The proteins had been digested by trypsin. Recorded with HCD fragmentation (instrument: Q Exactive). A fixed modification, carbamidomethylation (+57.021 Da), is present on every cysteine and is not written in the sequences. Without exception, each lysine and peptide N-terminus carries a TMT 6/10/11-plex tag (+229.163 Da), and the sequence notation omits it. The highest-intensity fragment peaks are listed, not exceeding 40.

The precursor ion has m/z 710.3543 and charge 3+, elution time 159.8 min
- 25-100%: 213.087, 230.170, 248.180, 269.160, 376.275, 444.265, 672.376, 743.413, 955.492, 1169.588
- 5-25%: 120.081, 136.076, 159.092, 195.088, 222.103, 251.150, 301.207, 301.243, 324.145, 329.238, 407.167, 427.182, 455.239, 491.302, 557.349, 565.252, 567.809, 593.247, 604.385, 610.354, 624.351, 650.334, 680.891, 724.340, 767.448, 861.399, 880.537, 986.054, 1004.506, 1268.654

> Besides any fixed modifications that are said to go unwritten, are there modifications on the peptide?
Nope.

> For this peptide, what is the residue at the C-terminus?
It is leucine or isoleucine (L/I).

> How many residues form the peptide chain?
Length: 17 residues.

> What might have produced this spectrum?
{"VDIDAPDVDVHGPDWHL": 0.99}

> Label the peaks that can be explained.
269.16 y2, 455.24 y3, 724.34 y6, 861.40 y7, 329.24 b1, 444.27 b2, 557.35 b3, 672.38 b4, 743.41 b5, 955.49 b7, 1169.59 b9, 1268.65 b10, 251.15 y2-H2O, 301.24 a1, 195.09 int. HG, 213.09 int. PD, 324.15 int. WH, 407.17 int. HGPD, 427.18 int. PDVD, 159.09 imm W, 230.17 intact tag

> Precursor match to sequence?
We calculate m/z 710.3549, so the error is -0.8 ppm.